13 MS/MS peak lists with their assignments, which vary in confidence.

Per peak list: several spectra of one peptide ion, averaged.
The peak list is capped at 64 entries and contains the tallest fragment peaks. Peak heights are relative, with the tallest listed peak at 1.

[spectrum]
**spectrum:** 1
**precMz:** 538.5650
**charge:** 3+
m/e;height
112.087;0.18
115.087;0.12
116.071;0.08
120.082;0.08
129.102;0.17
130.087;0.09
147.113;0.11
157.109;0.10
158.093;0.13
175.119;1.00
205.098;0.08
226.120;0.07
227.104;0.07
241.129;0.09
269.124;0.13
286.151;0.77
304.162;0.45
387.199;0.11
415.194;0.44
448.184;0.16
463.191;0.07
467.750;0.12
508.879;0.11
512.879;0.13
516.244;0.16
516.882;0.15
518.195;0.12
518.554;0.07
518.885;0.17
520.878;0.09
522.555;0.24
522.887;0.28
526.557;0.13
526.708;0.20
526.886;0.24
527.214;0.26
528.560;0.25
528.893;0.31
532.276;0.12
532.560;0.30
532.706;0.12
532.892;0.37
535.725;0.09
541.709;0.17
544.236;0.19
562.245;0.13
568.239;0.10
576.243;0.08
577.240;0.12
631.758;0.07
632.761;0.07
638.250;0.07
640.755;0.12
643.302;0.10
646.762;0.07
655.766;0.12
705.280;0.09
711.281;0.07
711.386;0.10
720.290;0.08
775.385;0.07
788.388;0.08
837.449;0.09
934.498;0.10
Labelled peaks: immonium R-NH3 at 112.09, y1-H2O at 157.11, y1-NH3 at 158.09, y1 at 175.12, b2-NH3 at 269.12, b2 at 286.15, y2 at 304.16, a3 at 387.20, b3 at 415.19, y8-NH3^2+ at 448.18, a4 at 516.24, b4-NH3 at 527.21, precursor-H2O^3+ at 532.56, precursor-NH3^3+ at 532.89, y10^2+ at 535.73, b4 at 544.24, b12-H2O^2+ at 646.76, b12^2+ at 655.77, b13-H2O^2+ at 711.28, b13^2+ at 720.29
Suggested sequence: REEESAAAAEVEER and a potassium ion in place of a proton (+37.956 Da), position not fixed by the fragments (confidence 90%)

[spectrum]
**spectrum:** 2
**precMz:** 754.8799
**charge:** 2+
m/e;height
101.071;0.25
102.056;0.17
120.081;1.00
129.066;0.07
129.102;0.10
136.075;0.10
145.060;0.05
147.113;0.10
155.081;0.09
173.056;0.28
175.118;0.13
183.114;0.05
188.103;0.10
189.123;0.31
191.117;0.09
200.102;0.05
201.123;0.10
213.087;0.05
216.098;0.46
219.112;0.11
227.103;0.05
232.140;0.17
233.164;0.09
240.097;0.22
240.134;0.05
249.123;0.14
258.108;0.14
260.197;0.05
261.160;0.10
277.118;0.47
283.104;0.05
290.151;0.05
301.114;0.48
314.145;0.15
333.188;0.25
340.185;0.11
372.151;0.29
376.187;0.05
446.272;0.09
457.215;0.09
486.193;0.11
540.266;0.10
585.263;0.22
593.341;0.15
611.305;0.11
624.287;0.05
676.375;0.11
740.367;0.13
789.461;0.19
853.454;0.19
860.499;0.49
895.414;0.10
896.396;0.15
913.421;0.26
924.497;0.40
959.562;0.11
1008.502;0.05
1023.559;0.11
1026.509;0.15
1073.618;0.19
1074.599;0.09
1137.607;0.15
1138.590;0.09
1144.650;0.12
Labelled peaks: immonium Q at 101.07, immonium E at 102.06, immonium F at 120.08, a1 at 145.06, b1 at 173.06, y1 at 175.12, internal QA at 200.10, y2 at 232.14, internal FL-CO at 233.16, internal FL at 261.16, b2-H2O at 283.10, b2 at 301.11, internal QAN at 314.15, y3 at 333.19, b3 at 372.15, y4 at 446.27, b4 at 486.19, b5 at 585.26, y5 at 593.34, y6-CH4SO at 676.38, y7-CH4SO at 789.46, y7 at 853.45, y8-CH4SO at 860.50, y8 at 924.50, y9-CH4SO at 959.56, y9 at 1023.56, y10-CH4SO at 1073.62, y10 at 1137.61, y11-CH4SO at 1144.65
Suggested sequence: [+43.0058]-EQANVALM[+15.9949]FLTGR (confidence 99%)

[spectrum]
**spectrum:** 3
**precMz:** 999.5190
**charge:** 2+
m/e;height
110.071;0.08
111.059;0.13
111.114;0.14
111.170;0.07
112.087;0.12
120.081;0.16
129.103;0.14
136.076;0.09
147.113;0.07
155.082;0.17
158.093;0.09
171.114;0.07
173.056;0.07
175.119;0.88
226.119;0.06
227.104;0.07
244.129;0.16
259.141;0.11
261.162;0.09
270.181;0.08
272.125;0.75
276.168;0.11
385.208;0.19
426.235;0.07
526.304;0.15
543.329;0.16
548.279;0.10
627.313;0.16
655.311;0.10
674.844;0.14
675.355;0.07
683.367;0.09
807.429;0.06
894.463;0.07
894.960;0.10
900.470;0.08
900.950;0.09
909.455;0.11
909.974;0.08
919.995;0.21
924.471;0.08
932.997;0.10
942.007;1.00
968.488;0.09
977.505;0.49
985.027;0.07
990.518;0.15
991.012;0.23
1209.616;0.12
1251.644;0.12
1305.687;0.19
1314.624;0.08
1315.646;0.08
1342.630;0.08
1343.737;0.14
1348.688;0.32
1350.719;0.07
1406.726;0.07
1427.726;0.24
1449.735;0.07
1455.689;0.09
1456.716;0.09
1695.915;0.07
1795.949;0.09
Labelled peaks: immonium R-NH3 at 112.09, immonium F at 120.08, y1-NH3 at 158.09, y1 at 175.12, y2-NH3 at 259.14, internal GVL at 270.18, y2 at 276.17, y5-NH3 at 526.30, y5 at 543.33, a6 at 627.31, b6 at 655.31, precursor-H2O^2+ at 990.52, precursor-NH3^2+ at 991.01, a13 at 1314.62, a13 13C at 1315.65, b13 at 1342.63, y13 at 1343.74
Suggested sequence: DGVLFTPPFTSSALPGITR and a sodium ion in place of a proton (+21.982 Da), position not fixed by the fragments (confidence 90%)

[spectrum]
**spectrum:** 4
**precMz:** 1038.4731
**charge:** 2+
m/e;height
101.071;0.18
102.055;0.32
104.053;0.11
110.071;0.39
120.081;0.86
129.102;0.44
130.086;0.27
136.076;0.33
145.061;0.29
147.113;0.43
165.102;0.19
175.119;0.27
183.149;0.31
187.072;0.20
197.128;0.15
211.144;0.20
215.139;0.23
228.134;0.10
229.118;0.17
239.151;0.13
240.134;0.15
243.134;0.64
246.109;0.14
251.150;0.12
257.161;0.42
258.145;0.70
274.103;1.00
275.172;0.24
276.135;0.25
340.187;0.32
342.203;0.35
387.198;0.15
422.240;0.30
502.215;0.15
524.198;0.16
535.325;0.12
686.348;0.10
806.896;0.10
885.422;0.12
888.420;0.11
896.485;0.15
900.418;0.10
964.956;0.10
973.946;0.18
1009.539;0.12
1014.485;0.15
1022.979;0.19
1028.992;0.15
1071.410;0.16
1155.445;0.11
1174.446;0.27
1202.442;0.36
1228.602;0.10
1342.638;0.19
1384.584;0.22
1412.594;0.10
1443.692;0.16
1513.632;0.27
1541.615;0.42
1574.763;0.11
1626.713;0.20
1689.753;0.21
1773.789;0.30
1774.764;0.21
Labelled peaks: immonium Q at 101.07, immonium E at 102.06, immonium M at 104.05, immonium F at 120.08, y1-H2O at 129.10, y1-NH3 at 130.09, b2 at 145.06, y1 at 147.11, internal PI-CO at 183.15, internal GE at 187.07, internal PI at 211.14, internal EI-CO at 215.14, internal ID at 229.12, internal EI at 243.13, a3 at 246.11, y2-H2O at 257.16, y2-NH3 at 258.15, b3 at 274.10, y2 at 275.17, internal FQ at 276.14, y3 at 422.24, b5 at 502.22, y4 at 535.33, y5 at 686.35, y7 at 896.49, y10 at 1228.60, y11 at 1342.64, y12 at 1443.69, a14 at 1513.63, b14 at 1541.62, y14 at 1689.75
Suggested sequence: SGEIDMTNNSMPIELFQK with a sodium ion in place of a proton (+21.982 Da) (unlocalised) (confidence 99%)

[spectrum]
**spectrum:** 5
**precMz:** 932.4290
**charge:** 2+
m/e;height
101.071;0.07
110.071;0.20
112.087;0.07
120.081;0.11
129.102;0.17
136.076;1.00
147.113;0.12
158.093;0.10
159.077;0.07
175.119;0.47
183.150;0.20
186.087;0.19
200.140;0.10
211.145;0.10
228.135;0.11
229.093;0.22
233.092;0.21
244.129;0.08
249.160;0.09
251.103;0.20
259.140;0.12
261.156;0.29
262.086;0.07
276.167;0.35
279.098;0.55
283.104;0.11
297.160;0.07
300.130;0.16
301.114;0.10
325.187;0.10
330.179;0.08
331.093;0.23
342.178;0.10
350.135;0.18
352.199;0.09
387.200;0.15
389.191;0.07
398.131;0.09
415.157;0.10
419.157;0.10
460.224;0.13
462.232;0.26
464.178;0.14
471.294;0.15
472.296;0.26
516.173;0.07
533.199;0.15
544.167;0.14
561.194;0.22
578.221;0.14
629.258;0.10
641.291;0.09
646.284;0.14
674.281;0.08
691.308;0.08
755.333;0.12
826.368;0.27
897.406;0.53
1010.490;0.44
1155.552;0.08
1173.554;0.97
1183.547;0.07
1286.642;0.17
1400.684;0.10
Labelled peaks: immonium R-NH3 at 112.09, immonium Y at 136.08, y1-NH3 at 158.09, y1 at 175.12, internal AN at 186.09, internal NI-CO at 200.14, internal NI at 228.14, internal NN at 229.09, a2 at 251.10, y2-NH3 at 259.14, y2 at 276.17, b2 at 279.10, internal ANN at 300.13, internal DAN at 301.11, internal NNI at 342.18, b3 at 350.14, y3-H2O at 387.20, internal DANN at 415.16, y4 at 462.23, b4 at 464.18, b5-NH3 at 561.19, b5 at 578.22, y5 at 641.29, b6-NH3 at 674.28, b6 at 691.31, y6 at 755.33, y7 at 826.37, y8 at 897.41, y9 at 1010.49, y10-H2O at 1155.55, y10 at 1173.55, y11 at 1286.64, y12 at 1400.68
Suggested sequence: YDANNIYLAANY[+15.9949]GETR (confidence 99%)

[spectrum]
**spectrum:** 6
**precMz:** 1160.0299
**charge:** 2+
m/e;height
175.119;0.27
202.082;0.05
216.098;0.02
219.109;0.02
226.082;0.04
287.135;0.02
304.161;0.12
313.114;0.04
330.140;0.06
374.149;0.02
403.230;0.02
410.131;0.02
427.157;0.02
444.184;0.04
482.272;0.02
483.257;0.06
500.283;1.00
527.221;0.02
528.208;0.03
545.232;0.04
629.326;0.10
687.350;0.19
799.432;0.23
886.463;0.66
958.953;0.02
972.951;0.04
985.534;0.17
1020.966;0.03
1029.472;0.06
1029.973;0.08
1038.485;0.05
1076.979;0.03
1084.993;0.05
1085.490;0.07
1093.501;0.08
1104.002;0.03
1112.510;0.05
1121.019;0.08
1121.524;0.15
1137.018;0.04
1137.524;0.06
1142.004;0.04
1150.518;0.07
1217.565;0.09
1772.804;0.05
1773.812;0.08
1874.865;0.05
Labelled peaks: y1 at 175.12, b2 at 202.08, internal NT at 216.10, y2-NH3 at 287.14, y2 at 304.16, b3-NH3 at 313.11, b3 at 330.14, internal NQM at 374.15, y3 at 403.23, b4-NH3 at 427.16, b4 at 444.18, y4-H2O at 482.27, y4-NH3 at 483.26, y4 at 500.28, b5-H2O at 527.22, b5-NH3 at 528.21, b5 at 545.23, y5 at 629.33, y7 at 799.43, y8 at 886.46, y9 at 985.53
Suggested sequence: SNQNTCINQMPCVSLGEPVER (confidence 99%)

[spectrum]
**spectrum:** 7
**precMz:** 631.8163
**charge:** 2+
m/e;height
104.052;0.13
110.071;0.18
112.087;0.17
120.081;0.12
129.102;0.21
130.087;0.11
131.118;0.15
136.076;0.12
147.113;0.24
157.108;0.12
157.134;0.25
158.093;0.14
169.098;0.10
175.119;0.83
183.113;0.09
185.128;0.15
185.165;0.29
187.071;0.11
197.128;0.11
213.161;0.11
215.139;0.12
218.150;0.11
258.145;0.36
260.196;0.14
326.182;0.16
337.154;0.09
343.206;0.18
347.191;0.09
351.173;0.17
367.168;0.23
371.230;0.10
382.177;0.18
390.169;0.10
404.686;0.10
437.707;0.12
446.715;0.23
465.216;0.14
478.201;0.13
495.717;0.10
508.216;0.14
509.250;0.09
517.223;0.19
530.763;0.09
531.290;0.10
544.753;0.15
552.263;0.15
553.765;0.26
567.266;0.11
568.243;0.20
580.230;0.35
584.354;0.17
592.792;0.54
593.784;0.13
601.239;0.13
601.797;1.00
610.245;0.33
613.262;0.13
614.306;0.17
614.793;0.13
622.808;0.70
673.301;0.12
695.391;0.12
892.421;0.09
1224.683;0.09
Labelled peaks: immonium R-NH3 at 112.09, y1-H2O at 157.11, y1-NH3 at 158.09, y1 at 175.12, a2 at 185.17, b2 at 213.16, y3-NH3 at 326.18, y3 at 343.21, y7-H2O^2+ at 367.17, y8^2+ at 404.69, y10-NH3^2+ at 517.22, y6 at 584.35, precursor-H2O^2+ at 622.81
Suggested sequence: VINQGEGAIPAR + a potassium ion in place of a proton (+37.956 Da) (site open) (confidence 90%)

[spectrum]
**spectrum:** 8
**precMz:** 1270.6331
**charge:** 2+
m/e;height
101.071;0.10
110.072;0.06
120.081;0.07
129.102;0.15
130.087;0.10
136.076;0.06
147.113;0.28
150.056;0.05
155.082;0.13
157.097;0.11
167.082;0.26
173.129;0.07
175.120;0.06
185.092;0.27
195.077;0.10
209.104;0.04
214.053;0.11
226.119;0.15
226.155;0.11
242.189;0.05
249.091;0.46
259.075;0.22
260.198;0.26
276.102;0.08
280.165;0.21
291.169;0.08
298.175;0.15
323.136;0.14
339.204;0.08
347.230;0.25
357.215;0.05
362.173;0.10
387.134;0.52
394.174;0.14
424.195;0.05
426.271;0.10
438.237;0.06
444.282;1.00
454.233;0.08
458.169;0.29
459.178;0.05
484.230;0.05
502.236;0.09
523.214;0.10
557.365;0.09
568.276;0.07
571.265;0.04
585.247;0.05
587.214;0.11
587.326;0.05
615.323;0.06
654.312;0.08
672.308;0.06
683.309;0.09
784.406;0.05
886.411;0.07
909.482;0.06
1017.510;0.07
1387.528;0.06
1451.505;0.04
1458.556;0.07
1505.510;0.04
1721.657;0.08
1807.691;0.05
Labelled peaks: immonium Q at 101.07, y1-H2O at 129.10, y1-NH3 at 130.09, immonium Y at 136.08, y1 at 147.11, b2-CH4SO at 185.09, b2 at 249.09, y3 at 291.17, b3-CH4SO at 298.18, b3 at 362.17, y5 at 568.28, a6 at 587.33, b6 at 615.32, y6 at 683.31, y8 at 909.48
Suggested sequence: TM[+15.9949]IPGVPQIDAESYILIDYNSGK (confidence 90%)

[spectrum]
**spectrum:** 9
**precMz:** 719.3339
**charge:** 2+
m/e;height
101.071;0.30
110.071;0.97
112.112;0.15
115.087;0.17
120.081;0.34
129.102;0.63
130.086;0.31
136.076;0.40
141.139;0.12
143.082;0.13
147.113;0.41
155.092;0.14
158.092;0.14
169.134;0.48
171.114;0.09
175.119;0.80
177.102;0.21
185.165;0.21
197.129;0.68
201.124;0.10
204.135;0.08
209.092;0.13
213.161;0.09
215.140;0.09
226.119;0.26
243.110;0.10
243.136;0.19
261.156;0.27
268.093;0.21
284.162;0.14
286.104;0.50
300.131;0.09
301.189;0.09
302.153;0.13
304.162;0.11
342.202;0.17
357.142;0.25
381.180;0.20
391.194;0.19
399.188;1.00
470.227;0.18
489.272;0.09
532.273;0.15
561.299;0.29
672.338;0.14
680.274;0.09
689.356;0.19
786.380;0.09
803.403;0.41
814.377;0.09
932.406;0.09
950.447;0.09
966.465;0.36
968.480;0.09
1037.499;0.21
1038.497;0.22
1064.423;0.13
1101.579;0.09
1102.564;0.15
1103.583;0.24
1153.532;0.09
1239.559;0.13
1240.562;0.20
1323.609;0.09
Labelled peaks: immonium Q at 101.07, immonium Y at 136.08, y1-NH3 at 158.09, b2 at 171.11, y1 at 175.12, internal NQG at 300.13, y2 at 304.16, y3 at 391.19, y5 at 561.30, y6-NH3 at 672.34, y6 at 689.36, y7-NH3 at 786.38, y7 at 803.40, y8 at 966.47, y9 at 1037.50, y9 13C at 1038.50
Suggested sequence: IGS[+27.9949]DAYNQGLSER (confidence 55%); or [+27.9949]-IGSDAYNQGLSER (confidence 45%)
Too few site-determining ions to place the modification firmly.

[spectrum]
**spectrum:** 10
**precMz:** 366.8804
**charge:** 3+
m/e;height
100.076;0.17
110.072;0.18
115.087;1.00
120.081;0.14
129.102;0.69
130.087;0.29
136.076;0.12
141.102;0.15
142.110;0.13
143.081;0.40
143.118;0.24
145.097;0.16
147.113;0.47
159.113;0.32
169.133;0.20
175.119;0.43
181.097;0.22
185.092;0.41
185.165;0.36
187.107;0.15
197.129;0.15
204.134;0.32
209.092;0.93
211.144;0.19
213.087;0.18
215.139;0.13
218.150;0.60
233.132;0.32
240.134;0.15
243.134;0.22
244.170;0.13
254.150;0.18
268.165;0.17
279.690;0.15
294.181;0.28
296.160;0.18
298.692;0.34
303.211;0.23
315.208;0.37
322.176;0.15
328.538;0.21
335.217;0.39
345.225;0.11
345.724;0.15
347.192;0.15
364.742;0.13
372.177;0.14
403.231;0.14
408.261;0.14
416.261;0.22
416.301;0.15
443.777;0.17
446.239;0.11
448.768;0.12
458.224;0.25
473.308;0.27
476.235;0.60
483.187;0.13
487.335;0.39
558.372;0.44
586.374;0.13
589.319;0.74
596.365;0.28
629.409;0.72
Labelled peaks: y1 at 175.12, a2 at 185.09, b2 at 213.09, y4^2+ at 244.17, y5^2+ at 279.69, y2 at 303.21, y6^2+ at 315.21, y10^3+ at 328.54, y7^2+ at 364.74, y8^2+ at 408.26, y3 at 416.30, y9^2+ at 443.78, y4 at 487.34, y5 at 558.37, y6 at 629.41
Suggested sequence: DPASVAAAIKR (confidence 99%)

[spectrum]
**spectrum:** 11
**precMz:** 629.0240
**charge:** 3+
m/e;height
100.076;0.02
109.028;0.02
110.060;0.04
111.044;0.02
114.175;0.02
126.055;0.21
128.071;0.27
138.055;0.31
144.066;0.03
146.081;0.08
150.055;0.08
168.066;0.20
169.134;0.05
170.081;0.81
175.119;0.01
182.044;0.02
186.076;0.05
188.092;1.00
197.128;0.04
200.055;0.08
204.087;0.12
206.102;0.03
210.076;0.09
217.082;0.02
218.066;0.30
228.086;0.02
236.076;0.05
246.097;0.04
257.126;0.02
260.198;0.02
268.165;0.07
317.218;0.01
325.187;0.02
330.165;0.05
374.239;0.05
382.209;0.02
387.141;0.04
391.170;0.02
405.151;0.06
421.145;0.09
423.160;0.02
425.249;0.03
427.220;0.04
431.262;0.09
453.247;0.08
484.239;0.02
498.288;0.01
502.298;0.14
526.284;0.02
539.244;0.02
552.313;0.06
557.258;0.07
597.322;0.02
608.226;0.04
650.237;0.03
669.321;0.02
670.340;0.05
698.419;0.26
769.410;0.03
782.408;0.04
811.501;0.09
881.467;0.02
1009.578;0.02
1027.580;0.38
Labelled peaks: b2-CH4SO at 197.13, y3 at 317.22, y4 at 374.24, y5 at 431.26, y6 at 502.30, y8 at 698.42, y9 at 811.50, y11 at 1027.58
Suggested sequence: M[+15.9949]LTLLNRTDIPVAGGAVK (confidence 90%)

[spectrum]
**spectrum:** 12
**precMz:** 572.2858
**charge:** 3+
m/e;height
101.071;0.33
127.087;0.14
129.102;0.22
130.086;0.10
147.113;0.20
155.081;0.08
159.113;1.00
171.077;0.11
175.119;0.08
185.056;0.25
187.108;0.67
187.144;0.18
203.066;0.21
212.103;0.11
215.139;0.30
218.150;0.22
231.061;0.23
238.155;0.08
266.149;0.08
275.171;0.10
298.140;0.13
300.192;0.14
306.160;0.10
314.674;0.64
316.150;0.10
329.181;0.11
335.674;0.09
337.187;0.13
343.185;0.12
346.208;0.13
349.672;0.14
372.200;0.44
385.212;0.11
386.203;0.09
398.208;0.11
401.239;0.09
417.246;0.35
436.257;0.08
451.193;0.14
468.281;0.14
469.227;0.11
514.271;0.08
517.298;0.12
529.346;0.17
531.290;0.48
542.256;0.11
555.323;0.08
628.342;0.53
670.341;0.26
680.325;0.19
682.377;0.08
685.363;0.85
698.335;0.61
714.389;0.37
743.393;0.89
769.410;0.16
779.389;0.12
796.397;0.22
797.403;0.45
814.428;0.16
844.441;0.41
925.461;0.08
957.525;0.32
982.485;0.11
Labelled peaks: immonium Q at 101.07, y1-H2O at 129.10, y1-NH3 at 130.09, y1 at 147.11, a2 at 203.07, y2 at 218.15, b2 at 231.06, y5^2+ at 266.15, y6-NH3^2+ at 306.16, y6^2+ at 314.67, a3 at 316.15, y3-NH3 at 329.18, y7^2+ at 343.19, y3 at 346.21, y4 at 417.25, y5 at 531.29, y6 at 628.34, y7 at 685.36, y8-NH3 at 796.40
Suggested sequence: DDLSM[+57.0215]IAVQGPNAQAK (confidence 95%)

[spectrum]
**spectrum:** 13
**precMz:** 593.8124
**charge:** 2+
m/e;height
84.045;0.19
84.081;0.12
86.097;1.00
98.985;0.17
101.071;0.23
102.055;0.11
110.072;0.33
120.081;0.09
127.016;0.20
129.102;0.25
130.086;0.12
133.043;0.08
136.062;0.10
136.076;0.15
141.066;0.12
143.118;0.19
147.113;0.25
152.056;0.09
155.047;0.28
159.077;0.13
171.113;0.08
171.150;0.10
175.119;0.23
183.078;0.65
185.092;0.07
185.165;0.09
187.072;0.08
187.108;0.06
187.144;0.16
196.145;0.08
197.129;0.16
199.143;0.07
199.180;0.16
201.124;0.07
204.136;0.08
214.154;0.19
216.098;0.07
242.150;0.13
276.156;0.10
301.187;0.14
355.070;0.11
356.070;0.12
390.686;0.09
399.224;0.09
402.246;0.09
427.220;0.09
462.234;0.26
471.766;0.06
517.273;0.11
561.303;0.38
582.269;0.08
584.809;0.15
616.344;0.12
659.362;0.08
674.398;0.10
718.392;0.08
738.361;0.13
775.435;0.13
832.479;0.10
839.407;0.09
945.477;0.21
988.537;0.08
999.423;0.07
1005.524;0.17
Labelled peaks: immonium Q-NH3 at 84.05, immonium L/I at 86.10, a1 at 101.07, y1 at 175.12, a2 at 214.15, b2 at 242.15, a3 at 301.19, y3 at 402.25, y4 at 517.27, precursor-H2O^2+ at 584.81, y5 at 616.34, y8 at 945.48
Suggested sequence: QLSNQVDNLR (confidence 99%)

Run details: Sample organism: Escherichia coli. Fragmentation was carried out by HCD.